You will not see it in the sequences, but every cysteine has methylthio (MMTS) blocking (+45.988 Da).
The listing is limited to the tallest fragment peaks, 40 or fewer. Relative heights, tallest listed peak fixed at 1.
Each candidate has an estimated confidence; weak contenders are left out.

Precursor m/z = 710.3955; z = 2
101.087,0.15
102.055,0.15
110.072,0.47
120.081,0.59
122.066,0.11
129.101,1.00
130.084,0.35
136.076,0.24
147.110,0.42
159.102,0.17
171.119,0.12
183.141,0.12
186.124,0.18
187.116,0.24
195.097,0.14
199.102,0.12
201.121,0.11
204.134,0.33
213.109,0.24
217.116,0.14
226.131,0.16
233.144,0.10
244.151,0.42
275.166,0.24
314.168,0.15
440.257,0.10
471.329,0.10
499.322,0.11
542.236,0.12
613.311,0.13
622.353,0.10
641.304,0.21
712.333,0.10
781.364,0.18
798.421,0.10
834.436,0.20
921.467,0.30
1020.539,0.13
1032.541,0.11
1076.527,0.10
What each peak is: y2 +GK = 204.134; y6 = 622.353; y8 +PD = 834.436; y9 +S = 921.467; y10 +V = 1020.539; b2 +KG = 186.124; b5 +TLV = 499.322; b8 +SPD = 798.421; b10 +FS = 1032.541; y1-H2O = 129.101; y1-NH3 = 130.084; a5 = 471.329; immonium F = 120.081
Likeliest peptide: KGTLVSPDFSLAGK
Match probability: 0.99
Alternatives: none
Theoretical neutral mass: 1418.7769 Da | Share of listed intensity explained: 42% | Measured neutral mass: 1418.776 Da | Residues whose order the peaks leave open: K1-G2, T3-L4, P7-D8, F9-S10, L11-A12, G13-K14

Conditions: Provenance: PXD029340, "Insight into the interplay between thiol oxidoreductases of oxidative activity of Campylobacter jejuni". Sample species: Campylobacter jejuni subsp. jejuni 81116. Experimental condition: strain: 81116; genome: CP000814; material: cells; extract: periplasmic proteins (osmotic shock, TCA precipitation); medium: BHI with 5% fetal bovine serum; time: 16-18 h; setting: microaerobic, 37 °C. Proteolysis: trypsin. The measurements were made on Q Exactive.